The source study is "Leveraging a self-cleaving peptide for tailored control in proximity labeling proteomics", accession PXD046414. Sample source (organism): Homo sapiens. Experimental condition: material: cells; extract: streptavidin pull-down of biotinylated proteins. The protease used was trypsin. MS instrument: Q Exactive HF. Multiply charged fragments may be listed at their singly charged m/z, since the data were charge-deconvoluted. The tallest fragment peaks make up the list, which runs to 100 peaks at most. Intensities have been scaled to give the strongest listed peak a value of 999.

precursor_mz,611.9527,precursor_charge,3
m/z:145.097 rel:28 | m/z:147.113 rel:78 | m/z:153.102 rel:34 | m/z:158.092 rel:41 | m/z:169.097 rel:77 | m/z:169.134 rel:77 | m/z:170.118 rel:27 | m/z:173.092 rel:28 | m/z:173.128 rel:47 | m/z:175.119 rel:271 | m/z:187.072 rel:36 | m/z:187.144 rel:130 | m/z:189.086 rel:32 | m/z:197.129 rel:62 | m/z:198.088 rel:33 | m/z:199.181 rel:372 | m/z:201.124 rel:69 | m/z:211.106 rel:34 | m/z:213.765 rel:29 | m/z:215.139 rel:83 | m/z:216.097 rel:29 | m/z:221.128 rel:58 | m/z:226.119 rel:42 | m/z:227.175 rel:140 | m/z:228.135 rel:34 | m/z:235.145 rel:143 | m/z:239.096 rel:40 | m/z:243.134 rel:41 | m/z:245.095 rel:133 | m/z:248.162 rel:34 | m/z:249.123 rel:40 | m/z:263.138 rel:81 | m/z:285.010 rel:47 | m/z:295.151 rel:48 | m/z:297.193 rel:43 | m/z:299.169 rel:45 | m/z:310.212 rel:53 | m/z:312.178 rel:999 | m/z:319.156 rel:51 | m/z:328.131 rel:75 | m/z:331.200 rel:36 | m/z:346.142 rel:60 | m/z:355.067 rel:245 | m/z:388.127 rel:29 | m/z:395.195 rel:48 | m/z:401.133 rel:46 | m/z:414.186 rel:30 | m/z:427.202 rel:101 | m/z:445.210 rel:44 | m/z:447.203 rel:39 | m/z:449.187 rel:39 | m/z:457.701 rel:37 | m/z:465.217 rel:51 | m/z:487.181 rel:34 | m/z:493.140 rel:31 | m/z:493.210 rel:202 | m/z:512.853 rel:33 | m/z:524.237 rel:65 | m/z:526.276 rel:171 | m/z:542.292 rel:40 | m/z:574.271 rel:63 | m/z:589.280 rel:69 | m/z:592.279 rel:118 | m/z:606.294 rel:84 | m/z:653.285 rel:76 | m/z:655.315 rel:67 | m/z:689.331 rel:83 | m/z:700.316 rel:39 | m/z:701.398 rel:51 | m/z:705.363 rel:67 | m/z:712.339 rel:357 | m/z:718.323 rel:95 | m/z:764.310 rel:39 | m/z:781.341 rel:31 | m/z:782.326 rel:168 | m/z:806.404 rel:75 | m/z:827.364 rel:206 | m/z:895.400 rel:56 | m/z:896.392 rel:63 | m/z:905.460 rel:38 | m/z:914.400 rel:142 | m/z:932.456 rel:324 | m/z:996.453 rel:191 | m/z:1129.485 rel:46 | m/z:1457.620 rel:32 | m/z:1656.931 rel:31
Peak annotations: 175.12 -> y(1) +R, 312.18 -> y(2) +H, 427.20 -> y(3) +D, 526.28 -> y(4) +V, 655.32 -> y(5) +E, 712.34 -> y(6) +G, 827.36 -> y(7) +N(deam), 414.19 -> y(7)(2+), 914.40 -> y(8) +S, 457.70 -> y(8)(2+), 1129.49 -> y(10) +TN, 197.13 -> b(2) +VP, 445.21 -> b(4) +M(ox)T, 592.28 -> b(5) +F, 705.36 -> b(6) +I, 806.40 -> b(7) +T, 158.09 -> y(1)-NH3, 295.15 -> y(2)-NH3, 319.16 -> y(5)-H2O(2+), 896.39 -> y(8)-H2O, 449.19 -> y(8)-NH3(2+), 574.27 -> b(5)-H2O, 169.13 -> a(2), 187.07 -> int. GE, 187.14 -> int. IT-CO, 198.09 -> int. TN-H2O, 215.14 -> int. IT, 216.10 -> int. TN, 221.13 -> int. TF-CO, 245.10 -> int. PM(ox), 249.12 -> int. TF, 328.13 -> int. PM(ox)T-H2O, 346.14 -> int. PM(ox)T, 493.21 -> int. PM(ox)TF, 606.29 -> int. PM(ox)TFI
Best match: VPM(ox)TFITNSN(deam)GEVDHR
P(correct): 0.99
Modified residues: oxidation on M3 and deamidation on N10
Formula: C77H120N22O28S
Monoisotopic mass: 1832.8363 Da
Cleavages seen: 13 of 15
From protein: Zinc finger protein 281 (ZNF281, Q9Y2X9)
Precursor neutral mass: 1832.836 Da
Residues the ladder does not order: V1-P2, M3-T4